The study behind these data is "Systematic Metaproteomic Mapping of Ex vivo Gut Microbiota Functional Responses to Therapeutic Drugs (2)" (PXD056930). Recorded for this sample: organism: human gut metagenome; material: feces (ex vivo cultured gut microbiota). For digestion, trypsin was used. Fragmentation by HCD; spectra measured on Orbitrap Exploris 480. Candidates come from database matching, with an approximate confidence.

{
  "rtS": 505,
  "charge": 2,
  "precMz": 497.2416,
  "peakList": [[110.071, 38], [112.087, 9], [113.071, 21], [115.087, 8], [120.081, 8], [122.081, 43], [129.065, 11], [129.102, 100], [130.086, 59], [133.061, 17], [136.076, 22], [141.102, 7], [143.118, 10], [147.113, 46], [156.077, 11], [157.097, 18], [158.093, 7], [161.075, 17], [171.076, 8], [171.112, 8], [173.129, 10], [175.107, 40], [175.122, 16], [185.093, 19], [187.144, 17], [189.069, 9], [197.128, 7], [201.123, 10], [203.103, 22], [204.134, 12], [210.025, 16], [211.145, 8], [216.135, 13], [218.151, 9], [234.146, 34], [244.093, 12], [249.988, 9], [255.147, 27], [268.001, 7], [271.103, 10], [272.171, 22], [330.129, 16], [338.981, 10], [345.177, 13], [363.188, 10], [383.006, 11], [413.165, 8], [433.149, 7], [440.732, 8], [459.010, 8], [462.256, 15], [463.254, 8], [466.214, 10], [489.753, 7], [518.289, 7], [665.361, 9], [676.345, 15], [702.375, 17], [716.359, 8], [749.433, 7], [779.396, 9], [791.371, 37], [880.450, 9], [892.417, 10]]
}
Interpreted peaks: 147.11: y1 +K, 234.15: y2 +S, 363.19: y3 +E, 462.26: y4 +V, 676.35: y6 +DV, 791.37: y7 +D, 892.42: y8 +T, 203.10: b2 +TT, 433.15: b4 +DD, 129.10: y1-H2O, 130.09: y1-NH3, 216.14: y2-H2O, 345.18: y3-H2O, 185.09: b2-H2O, 175.11: a2, 330.13: DDV internal
Shortlist:
1) TTDDVVESK (prob. 99%)
Modified residues: none
Share of listed intensity explained: 43%
Bond coverage: 8 of 8
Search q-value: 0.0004
Precursor neutral mass: 992.469 Da